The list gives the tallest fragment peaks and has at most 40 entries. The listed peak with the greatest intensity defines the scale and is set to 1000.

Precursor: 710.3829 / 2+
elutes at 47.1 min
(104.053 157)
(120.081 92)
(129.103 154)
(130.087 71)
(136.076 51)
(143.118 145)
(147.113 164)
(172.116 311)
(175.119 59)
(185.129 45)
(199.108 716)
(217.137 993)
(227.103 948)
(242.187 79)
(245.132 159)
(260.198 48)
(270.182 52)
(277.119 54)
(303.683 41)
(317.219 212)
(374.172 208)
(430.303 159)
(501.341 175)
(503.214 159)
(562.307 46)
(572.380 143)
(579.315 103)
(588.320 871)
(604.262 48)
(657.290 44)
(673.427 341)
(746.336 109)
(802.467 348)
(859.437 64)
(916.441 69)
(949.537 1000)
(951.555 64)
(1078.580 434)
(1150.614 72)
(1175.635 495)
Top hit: MLPEFETAALGLK
ID confidence: confident
Modified residues: none
Formula: C65H106N14O19S
Calculated mass: 1418.7479 Da
Mass error: +2.3 ppm
Bond coverage: 11 of 12
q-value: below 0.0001
Neutral mass: 1418.751 Da
Order not shown by the fragments: M1-L2
Fragment matches: 147.113 is y1, 260.198 is y2, 317.219 is y3, 430.303 is y4, 501.341 is y5, 572.380 is y6, 673.427 is y7, 802.467 is y8, 949.537 is y9, 1078.580 is y10, 1175.635 is y11, 588.320 is y11²⁺, 245.132 is b2, 129.103 is y1-H2O, 130.087 is y1-NH3, 242.187 is y2-H2O, 579.315 is y11-H2O²⁺, 217.137 is a2, 185.129 is internal AL, 199.108 is internal PE-CO, 227.103 is internal PE, 277.119 is internal EF, 374.172 is internal PEF, 503.214 is internal PEFE, 604.262 is internal PEFET, 104.053 is imm M, 120.081 is imm F

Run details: Sample from Burkholderia sp. H5.7(2011). The sample: strain: SRS-46; genome: SAMN08567954; material: cells; treatment: untreated (no uranium); dose: 0 µM uranium; time: 1 day; medium: 4 M medium with 0.04% yeast extract. Proteins were proteolysed with trypsin. The mass spectrometer used for acquisition was Q Exactive.